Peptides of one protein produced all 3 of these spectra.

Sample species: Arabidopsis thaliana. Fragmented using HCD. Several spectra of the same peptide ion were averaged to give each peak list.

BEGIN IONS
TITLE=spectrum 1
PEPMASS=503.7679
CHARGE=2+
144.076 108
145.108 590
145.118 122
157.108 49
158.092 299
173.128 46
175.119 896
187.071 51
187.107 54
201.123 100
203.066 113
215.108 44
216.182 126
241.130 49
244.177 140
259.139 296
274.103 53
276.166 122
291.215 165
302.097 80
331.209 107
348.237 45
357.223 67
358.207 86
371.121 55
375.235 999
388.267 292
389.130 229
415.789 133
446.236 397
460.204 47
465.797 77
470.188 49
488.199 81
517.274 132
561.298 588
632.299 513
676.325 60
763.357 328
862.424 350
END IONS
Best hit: [iTRAQ4plex]-VSDADVTR
Certainty: 99%
Identified fragments: cleaved tag 145.108, y1-H2O 157.108, y1-NH3 158.092, int VT-CO 173.128, y1 175.119, int DA 187.071, int VT 201.123, int SD 203.066, a1 216.182, b1 244.177, y2-NH3 259.139, int SDA 274.103, y2 276.166, int DAD 302.097, b2 331.209, y3-H2O 357.223, y3-NH3 358.207, y3 375.235, int SDAD 389.130, b3 446.236, b4 517.274, y5 561.298, b5 632.299, y6 676.325, y7 763.357

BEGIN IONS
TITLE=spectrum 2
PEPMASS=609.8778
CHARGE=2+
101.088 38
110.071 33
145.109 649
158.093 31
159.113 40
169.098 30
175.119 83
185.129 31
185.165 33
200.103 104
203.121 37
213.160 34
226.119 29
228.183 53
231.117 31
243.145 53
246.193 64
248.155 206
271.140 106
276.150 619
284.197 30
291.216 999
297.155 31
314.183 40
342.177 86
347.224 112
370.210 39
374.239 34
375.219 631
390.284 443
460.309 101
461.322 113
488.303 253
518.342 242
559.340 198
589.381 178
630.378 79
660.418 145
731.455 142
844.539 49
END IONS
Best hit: [iTRAQ4plex]-MVIAAAGAVK[iTRAQ4plex]
Certainty: 99%
Identified fragments: cleaved tag 145.109, int IA 185.129, int VI-CO 185.165, int AAG 200.103, int VI 213.160, a1 248.155, int AAAG 271.140, b1 276.150, int VIA 284.197, y1 291.216, a2 347.224, b2 375.219, y2 390.284, a3 460.309, y3 461.322, b3 488.303, y4 518.342, b4 559.340, y5 589.381, b5 630.378, y6 660.418, y7 731.455, y8 844.539

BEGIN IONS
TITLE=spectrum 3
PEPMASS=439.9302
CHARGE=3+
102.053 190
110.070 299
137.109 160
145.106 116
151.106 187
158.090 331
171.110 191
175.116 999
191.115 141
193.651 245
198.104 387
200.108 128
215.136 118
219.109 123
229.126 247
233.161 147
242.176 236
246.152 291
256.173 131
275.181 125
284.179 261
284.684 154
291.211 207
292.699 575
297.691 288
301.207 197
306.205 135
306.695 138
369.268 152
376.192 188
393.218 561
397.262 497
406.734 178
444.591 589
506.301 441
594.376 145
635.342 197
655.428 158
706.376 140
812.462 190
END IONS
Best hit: [iTRAQ4plex]-RIPTAELFAR
Certainty: 99%
Identified fragments: Imm-E 102.053, cleaved tag 145.106, b1 2+ 151.106, y1-NH3 158.090, y1 175.116, int FA-CO 191.115, int FA 219.109, y2-NH3 229.126, y2 246.152, b3 2+ 256.173, b4-H2O 2+ 297.691, b1 301.207, b4 2+ 306.695, y3-NH3 376.192, y3 393.218, b2-NH3 397.262, b6 2+ 406.734, y4 506.301, b4-H2O 594.376, y5 635.342, y6 706.376, b6 812.462

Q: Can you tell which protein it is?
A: Probable mitochondrial-processing peptidase subunit beta, mitochondrial (MPPbeta, Q42290).

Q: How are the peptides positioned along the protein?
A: MVIAAAGAVK (279-288), VSDADVTR (434-441), RIPTAELFAR (474-483).

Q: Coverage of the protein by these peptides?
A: The sequence coverage is 28 of 531 residues, equal to 5%.